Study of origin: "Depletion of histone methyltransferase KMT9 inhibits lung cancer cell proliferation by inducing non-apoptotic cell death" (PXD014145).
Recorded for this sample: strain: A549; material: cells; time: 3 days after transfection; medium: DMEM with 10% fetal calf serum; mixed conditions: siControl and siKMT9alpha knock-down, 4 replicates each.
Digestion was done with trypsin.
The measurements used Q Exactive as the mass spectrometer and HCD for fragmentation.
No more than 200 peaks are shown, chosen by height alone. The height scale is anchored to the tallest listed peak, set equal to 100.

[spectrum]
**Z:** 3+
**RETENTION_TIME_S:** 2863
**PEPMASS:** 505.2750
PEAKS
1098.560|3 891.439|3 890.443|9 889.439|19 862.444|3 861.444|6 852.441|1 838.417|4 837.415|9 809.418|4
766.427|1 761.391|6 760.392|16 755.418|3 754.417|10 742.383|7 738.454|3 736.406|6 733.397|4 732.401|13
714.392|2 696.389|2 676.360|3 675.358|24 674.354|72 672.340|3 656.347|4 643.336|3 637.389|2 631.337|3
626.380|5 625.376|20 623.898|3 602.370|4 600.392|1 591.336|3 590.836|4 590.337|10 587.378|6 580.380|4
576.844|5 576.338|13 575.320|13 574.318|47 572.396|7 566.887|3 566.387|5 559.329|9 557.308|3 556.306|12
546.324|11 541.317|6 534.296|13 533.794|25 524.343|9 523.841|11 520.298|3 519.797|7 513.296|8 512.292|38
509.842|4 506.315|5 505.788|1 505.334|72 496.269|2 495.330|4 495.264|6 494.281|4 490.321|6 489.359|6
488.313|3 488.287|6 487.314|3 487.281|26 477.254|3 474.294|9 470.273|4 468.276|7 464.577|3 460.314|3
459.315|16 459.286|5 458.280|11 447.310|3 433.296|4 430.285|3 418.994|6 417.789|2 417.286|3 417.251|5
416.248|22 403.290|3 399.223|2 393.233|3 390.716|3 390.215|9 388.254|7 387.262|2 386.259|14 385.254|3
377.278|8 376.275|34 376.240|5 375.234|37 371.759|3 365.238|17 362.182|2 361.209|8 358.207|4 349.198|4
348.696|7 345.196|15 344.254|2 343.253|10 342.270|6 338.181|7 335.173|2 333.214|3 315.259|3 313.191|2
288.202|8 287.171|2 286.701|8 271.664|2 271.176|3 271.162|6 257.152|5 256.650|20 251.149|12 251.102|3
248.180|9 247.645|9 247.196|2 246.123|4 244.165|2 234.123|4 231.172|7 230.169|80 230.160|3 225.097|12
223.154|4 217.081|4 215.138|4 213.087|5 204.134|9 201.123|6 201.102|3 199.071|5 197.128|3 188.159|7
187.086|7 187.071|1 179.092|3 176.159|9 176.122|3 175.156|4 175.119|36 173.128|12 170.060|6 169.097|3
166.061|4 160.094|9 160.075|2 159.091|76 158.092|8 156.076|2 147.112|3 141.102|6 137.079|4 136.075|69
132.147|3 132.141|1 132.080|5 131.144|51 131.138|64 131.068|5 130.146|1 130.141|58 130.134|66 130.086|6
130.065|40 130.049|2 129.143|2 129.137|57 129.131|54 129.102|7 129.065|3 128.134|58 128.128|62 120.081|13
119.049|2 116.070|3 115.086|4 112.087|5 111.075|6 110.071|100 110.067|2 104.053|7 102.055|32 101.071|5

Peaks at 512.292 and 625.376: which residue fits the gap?
The spacing of 113.084 matches leucine or isoleucine (L/I), whose residue mass is 113.084.

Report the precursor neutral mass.
With 1.00728 as the proton mass, (m/z − 1.00728) × 3 = 1512.803 Da.

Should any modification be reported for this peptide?
Yep: a TMT 6/10/11-plex tag on the N-terminus.

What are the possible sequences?
(+229.16)-WASWELHSLR [near certain]

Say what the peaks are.
102.06 [Imm-E] | 110.07 [Imm-H] | 111.08 [Imm-H M+1] | 112.09 [Imm-R-NH3] | 128.13 [reporter] | 128.13 [reporter] | 129.13 [reporter] | 129.14 [reporter] | 129.14 [reporter] | 130.13 [reporter] | 130.14 [reporter] | 130.15 [reporter] | 131.14 [reporter] | 131.14 [reporter] | 132.14 [reporter M+1] | 132.15 [reporter M+1] | 158.09 [y1-NH3] | 159.09 [Imm-W] | 160.09 [Imm-W M+1] | 173.13 [internal SL-CO] | 175.12 [y1] | 176.12 [y1 M+1] | 201.12 [internal SL] | 223.15 [internal LH-CO] | 225.10 [internal HS] | 230.17 [intact tag] | 231.17 [intact tag M+1] | 247.65 [y4-H2O++] | 251.15 [internal LH] | 256.65 [y4++] | 257.15 [y4++ M+1] | 271.18 [y2-NH3] | 288.20 [y2] | 313.19 [y5++] | 338.18 [internal LHS] | 358.21 [y3-NH3] | 375.23 [y3] | 376.24 [y3 M+1] | 388.25 [a1] | 416.25 [b1] | 417.25 [b1 M+1] | 487.28 [b2] | 488.29 [b2 M+1] | 494.28 [y4-H2O] | 495.26 [y4-NH3] | 496.27 [y4-NH3 M+1] | 512.29 [y4] | 513.30 [y4 M+1] | 546.32 [a3] | 556.31 [b3-H2O] | 557.31 [b3-H2O M+1] | 574.32 [b3] | 575.32 [b3 M+1] | 625.38 [y5] | 626.38 [y5 M+1] | 732.40 [a4] | 736.41 [y6-H2O] | 742.38 [b4-H2O] | 754.42 [y6] | 755.42 [y6 M+1] | 760.39 [b4] | 761.39 [b4 M+1] | 861.44 [a5] | 862.44 [a5 M+1] | 889.44 [b5] | 890.44 [b5 M+1] | 891.44 [b5 M+2] | 1098.56 [y9]

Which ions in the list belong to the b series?
b1, b2, b3, b4 and b5.

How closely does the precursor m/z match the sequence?
The m/z should be 505.2753 in theory, so the error is -0.6 ppm.